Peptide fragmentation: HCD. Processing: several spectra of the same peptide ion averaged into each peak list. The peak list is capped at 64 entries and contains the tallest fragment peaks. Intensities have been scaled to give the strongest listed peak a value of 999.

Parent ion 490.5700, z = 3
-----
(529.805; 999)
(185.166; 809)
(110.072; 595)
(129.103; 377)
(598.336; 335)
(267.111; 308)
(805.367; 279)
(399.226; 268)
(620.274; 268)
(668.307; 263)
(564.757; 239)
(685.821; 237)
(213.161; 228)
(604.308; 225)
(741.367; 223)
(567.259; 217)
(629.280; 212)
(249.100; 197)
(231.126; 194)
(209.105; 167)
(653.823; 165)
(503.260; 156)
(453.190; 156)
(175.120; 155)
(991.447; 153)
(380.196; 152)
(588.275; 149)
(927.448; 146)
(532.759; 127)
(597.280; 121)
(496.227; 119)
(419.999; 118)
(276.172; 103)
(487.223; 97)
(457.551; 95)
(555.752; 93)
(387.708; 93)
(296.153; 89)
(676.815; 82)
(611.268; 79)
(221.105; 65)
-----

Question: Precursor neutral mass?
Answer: 1468.688 Da = 3 × (m/z − 1.00728).

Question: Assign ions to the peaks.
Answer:
175.120 → y1
567.259 → y5
668.307 → y6
805.367 → y7
991.447 → y8
496.227 → y8^2+
564.757 → y9^2+
629.280 → y10^2+
685.821 → y11^2+
457.551 → y11^3+
213.161 → b2
503.260 → y5-64
604.308 → y6-64
741.367 → y7-64
927.448 → y8-64
487.223 → y8-18^2+
532.759 → y9-64^2+
555.752 → y9-18^2+
597.280 → y10-64^2+
620.274 → y10-18^2+
653.823 → y11-64^2+
676.815 → y11-18^2+
185.166 → a2
249.100 → EH-18 internal
267.111 → EH internal
380.196 → LEH internal
453.190 → EHW internal
110.072 → Imm-H

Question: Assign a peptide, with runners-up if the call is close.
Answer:
* VLEHWHTGSM(+15.99)TR [confident, 99%]